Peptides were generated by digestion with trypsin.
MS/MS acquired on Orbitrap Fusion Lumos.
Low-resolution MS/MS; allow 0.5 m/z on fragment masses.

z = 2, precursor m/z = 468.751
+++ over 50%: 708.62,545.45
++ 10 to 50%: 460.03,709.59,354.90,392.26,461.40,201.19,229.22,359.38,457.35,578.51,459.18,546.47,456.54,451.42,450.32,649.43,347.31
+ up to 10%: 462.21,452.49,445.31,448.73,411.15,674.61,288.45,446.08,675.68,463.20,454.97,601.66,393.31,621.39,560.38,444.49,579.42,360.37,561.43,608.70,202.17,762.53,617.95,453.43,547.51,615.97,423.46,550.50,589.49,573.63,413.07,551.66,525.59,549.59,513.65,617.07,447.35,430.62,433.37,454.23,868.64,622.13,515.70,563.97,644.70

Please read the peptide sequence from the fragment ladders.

Precursor record: m/z 468.751 | charge 2+ | neutral mass 935.487 Da.

y ladder (C-terminus first), start = water + proton (19.018):
y2 288.45: +269.43 = possibly L/I + R (order not shown)
y3 359.38: +70.93 = A
y4 545.45: +186.07 = W
y5 708.62: +163.17 = Y
Step from the last y ion to MH+: 227.87 = possibly D + L/I, or E + V, or M + P, or N + N (order not shown)

We read the b series from the N-terminus, starting from a proton (1.007):
b2 229.22: +228.21 = possibly D + L/I, or E + V, or M + P, or N + N (order not shown)
b3 392.26: +163.04 = Y
b4 578.51: +186.25 = W
b5 649.43: +70.92 = A
b6 762.53: +113.10 = L/I
Going from the last b ion to the whole peptide (MH+ minus water): 155.95 = R

Putting the steps together: (228.21 Da)YWALR. This is not a full sequence. L is written for L/I.

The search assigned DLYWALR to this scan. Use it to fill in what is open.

228.21: DL, 228.111 by calculation
Calculated mass 935.487 Da; observed 935.487 Da.

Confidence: high, 99%
Ions assigned:
201.19  a2
229.22  b2
288.45  y2
354.90  y5(2+)
359.38  y3
360.37  y3+i
392.26  b3
393.31  b3+i
460.03  p-H2O(2+)
545.45  y4
546.47  y4+i
560.38  b4-H2O
578.51  b4
579.42  b4+i
621.39  a5
649.43  b5
708.62  y5
709.59  y5+i
762.53  b6